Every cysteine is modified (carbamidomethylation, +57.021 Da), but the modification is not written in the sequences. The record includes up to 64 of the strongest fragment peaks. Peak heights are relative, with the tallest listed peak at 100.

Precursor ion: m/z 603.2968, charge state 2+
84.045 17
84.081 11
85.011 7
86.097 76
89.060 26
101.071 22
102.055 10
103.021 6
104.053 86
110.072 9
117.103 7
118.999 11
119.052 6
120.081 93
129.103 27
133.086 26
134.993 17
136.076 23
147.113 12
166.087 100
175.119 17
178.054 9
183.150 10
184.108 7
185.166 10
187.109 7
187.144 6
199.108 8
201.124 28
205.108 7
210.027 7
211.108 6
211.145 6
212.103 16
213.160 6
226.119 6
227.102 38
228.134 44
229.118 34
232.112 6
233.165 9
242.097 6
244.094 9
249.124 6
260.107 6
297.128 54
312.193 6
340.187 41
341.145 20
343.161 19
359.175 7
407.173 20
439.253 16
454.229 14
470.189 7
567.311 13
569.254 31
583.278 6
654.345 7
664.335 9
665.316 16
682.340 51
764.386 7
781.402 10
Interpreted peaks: 166.087: y1+ +F, 297.128: y2+ +M, 229.118: b2+ +VE, 343.161: b3+ +N, 569.254: b5+ +PE, 682.340: b6+ +I, 781.402: b7+ +V, 407.173: y3-H2O+, 211.108: b2-H2O+, 664.335: b6-H2O+, 665.316: b6-NH3+, 764.386: b7-NH3+, 201.124: a2+, 654.345: a6+, 184.108: NP-CO internal, 185.166: IV-CO internal, 199.108: PE-CO internal, 212.103: NP internal, 213.160: IV internal, 227.102: PE internal, 228.134: VQ internal, 232.112: QM-CO internal, 244.094: EN internal, 260.107: QM internal, 340.187: PEI internal, 341.145: ENP internal, 359.175: VQM internal, 439.253: PEIV internal, 454.229: NPEI internal, 470.189: ENPE internal, 567.311: PEIVQ internal, 84.045: immonium E-H2O, 86.097: immonium L/I, 101.071: immonium Q, 102.055: immonium E, 104.053: immonium M, 120.081: immonium F
Best match: VENPEIVQMF (secure)
Mods: none; Precursor error: -0.6 ppm; Explained intensity: 77%; Bonds covered: 7 of 9; Neutral mass: 1204.579 Da; Specificity: one end was not made by the enzyme; Order not fixed by the main ion series: V1-E2, P4-E5

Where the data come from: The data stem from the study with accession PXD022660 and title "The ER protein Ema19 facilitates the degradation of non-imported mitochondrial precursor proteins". Species listed for the study: Chlamydomonas reinhardtii and Saccharomyces cerevisiae. Experimental condition: material: cell lysate; medium: full medium with 2% glucose; extract: GFP-Trap co-immunoprecipitation, on-bead tryptic digest. Protein cleavage by trypsin. Analysis was carried out on Q Exactive HF. Processing: isotope clusters collapsed and converted to charge 1; other peaks left as measured.